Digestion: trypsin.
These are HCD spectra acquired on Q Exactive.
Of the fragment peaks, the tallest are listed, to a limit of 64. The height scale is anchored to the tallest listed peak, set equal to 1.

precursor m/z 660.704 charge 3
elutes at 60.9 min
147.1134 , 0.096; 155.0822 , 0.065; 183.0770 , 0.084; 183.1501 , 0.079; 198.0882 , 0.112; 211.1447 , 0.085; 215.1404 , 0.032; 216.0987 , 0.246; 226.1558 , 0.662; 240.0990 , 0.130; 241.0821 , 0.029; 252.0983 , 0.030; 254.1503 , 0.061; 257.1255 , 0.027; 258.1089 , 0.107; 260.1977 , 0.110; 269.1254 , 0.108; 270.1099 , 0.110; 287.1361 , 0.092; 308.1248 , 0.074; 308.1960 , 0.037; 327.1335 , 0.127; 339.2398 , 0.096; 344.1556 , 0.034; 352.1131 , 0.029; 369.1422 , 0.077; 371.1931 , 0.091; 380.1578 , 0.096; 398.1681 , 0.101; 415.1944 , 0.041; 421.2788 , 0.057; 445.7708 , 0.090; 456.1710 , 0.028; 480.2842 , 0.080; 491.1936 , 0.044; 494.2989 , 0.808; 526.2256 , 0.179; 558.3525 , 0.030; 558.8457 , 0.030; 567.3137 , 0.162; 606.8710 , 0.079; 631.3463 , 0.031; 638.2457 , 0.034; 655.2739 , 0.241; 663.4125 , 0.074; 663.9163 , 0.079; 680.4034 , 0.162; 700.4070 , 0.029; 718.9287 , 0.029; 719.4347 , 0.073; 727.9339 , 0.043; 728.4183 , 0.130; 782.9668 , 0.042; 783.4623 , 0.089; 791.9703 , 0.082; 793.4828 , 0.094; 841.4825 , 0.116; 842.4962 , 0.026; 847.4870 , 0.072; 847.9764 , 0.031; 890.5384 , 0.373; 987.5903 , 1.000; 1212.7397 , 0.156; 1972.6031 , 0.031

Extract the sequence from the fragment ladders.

With m/z 660.704 and charge 3+, the precursor has a neutral mass of 1979.090 Da.

y series, read from the C-terminus, beginning at water plus a proton (19.018):
y1 147.1134: +128.0956 = K
y2 260.1977: +113.0843 = L/I
y4 480.2842: +220.0865 = perhaps G + Y (order unknown)
y5 567.3137: +87.0295 = S
y6 680.4034: +113.0897 = L/I
y7 793.4828: +113.0794 = L/I
y8 890.5384: +97.0556 = P
y9 987.5903: +97.0519 = P
y11 1212.7397: +225.1494 = perhaps K + P (order unknown)
From the final y ion to the whole peptide (MH+): 767.36 = residues left unassigned

b fragments, read from the N-terminus, starting with one proton (1.007):
b(n) 183.0770: +182.0697 = residues left unassigned
b(n) 270.1099: +87.0329 = S
b(n) 398.1681: +128.0582 = Q
b(n) 526.2256: +128.0575 = Q
b(n) 655.2739: +129.0483 = E

From b 655.2739, y 1212.7397 and the neutral mass: 113.09 = L/I

Result: [182.0697 Da]SQQEL[225.1494 Da]PPLLS[220.0865 Da]LK, incomplete where a mass is shown. Read L as L or I.

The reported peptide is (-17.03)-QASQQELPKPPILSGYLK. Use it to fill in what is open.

The gap of 182.0697 is (-17.03)-QA, calculated 182.069.
The gap of 225.1494 is PK, calculated 225.148.
The gap of 220.0865 is GY, calculated 220.085.
The peptide's calculated mass is 1979.073 Da.

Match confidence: 99%
Fragment matches: 147.1134 = y(1), 260.1977 = y(2), 480.2842 = y(4), 567.3137 = y(5), 680.4034 = y(6), 793.4828 = y(7), 890.5384 = y(8), 445.7708 = y(8)^2+, 987.5903 = y(9), 494.2989 = y(9)^2+, 558.3525 = y(10)^2+, 1212.7397 = y(11), 606.8710 = y(11)^2+, 663.4125 = y(12)^2+, 727.9339 = y(13)^2+, 791.9703 = y(14)^2+, 183.0770 = b(2), 270.1099 = b(3), 398.1681 = b(4), 526.2256 = b(5), 655.2739 = b(6), 718.9287 = y(13)-H2O^2+, 782.9668 = y(14)-H2O^2+, 783.4623 = y(14)-NH3^2+, 847.4870 = y(15)-NH3^2+, 252.0983 = b(3)-H2O, 380.1578 = b(4)-H2O, 638.2457 = b(6)-NH3, 155.0822 = a(2), 183.1501 = internal-LP-CO, 198.0882 = internal-SQ-H2O, 211.1447 = internal-LP, 216.0987 = internal-SQ, 226.1558 = internal-PK, 240.0990 = internal-QE-H2O, 257.1255 = internal-QQ, 258.1089 = internal-QE, 269.1254 = internal-ASQ-H2O, 287.1361 = internal-ASQ, 308.1248 = internal-SGY, 308.1960 = internal-PPI, 339.2398 = internal-LPK, 344.1556 = internal-SQQ, 371.1931 = internal-QEL, 415.1944 = internal-ASQQ, 421.2788 = internal-PPIL, 631.3463 = internal-PILSGY, 663.9163 = y(12)^2+ M+1